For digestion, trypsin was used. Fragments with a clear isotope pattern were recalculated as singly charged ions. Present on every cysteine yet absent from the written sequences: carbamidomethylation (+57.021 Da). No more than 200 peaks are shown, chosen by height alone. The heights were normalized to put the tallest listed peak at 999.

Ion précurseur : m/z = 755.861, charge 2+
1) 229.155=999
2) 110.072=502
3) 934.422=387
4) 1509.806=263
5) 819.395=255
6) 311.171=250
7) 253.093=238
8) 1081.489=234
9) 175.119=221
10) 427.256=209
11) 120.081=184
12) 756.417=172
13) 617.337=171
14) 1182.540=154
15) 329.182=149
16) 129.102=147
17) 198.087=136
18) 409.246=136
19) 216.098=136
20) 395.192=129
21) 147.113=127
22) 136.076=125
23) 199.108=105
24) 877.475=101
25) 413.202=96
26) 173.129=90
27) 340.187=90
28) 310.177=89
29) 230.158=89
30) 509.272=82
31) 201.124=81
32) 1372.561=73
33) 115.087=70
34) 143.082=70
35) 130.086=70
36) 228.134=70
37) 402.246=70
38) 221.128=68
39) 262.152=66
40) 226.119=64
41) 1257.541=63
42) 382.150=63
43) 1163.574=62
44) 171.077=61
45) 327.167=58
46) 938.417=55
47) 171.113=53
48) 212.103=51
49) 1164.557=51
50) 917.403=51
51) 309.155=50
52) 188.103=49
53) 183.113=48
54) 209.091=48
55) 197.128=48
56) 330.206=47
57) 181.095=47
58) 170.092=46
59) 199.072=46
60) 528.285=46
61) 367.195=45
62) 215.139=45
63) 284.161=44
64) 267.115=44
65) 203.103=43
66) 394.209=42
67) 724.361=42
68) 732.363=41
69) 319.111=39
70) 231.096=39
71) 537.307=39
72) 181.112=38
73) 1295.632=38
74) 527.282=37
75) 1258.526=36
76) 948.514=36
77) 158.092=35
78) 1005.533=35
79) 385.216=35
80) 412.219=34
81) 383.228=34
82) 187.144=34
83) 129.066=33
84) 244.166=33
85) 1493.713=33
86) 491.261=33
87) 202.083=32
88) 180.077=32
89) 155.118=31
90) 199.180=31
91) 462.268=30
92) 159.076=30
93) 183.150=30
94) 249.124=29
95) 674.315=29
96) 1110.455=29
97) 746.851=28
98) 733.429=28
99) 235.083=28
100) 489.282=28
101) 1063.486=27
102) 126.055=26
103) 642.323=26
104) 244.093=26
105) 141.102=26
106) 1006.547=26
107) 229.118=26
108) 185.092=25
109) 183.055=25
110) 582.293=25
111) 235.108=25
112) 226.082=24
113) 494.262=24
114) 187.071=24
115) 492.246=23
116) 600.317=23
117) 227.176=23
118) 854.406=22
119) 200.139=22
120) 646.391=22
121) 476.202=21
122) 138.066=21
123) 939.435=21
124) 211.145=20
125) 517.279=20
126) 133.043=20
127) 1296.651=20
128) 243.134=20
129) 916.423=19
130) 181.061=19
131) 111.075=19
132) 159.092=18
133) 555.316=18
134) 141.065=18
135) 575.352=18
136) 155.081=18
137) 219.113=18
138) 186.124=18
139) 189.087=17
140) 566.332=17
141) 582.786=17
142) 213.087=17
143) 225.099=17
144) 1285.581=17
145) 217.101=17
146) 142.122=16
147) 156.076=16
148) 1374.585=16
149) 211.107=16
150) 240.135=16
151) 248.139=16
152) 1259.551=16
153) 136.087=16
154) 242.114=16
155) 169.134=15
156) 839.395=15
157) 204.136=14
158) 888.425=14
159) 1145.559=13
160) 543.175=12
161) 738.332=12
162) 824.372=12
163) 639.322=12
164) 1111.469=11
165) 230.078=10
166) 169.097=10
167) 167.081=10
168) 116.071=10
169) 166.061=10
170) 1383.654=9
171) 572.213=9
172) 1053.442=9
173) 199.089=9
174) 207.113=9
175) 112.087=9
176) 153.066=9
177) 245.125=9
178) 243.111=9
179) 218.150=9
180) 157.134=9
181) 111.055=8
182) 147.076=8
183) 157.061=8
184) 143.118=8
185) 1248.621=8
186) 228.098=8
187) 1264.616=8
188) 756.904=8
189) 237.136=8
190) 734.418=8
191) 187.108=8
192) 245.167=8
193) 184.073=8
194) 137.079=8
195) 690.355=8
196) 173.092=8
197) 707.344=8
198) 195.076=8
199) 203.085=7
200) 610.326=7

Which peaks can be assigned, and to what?
175.119 = y_1 +R; 262.152 = y_2 +S; 489.282 = y_4 +NI; 617.337 = y_5 +Q; 732.363 = y_6 +D; 819.395 = y_7 +S; 934.422 = y_8 +N(+0.98); 1081.489 = y_9 +F; 1182.540 = y_10 +T; 1295.632 = y_11 +L; 216.098 = b_2 +QS; 329.182 = b_3 +L; 158.092 = y_1-NH3; 245.125 = y_2-NH3; 917.403 = y_8-NH3; 1063.486 = y_9-H2O; 198.087 = b_2-H2O; 199.072 = b_2-NH3; 311.171 = b_3-H2O; 412.219 = b_4-H2O; 413.202 = b_4-NH3; 674.315 = b_6-H2O; 188.103 = a_2; 746.851 = prec-H2O 2+; 112.087 = imm. R-NH3; 120.081 = imm. F; 199.089 = b_2-H2O isotope; 217.101 = b_2 isotope

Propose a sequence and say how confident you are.
QSLTFN(+0.98)SDQNISR - 99%

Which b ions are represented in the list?
b2 and b3.

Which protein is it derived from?
Elongator complex protein 1 (SFRICE_005014, A0A2H1VLT3, Spodoptera frugiperda), residues 816 to 828 (not unique: other genes encoding it, 1).

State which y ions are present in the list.
y1, y2, y4, y5, y6, y7, y8, y9, y10 and y11.

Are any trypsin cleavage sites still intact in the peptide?
Count: 0.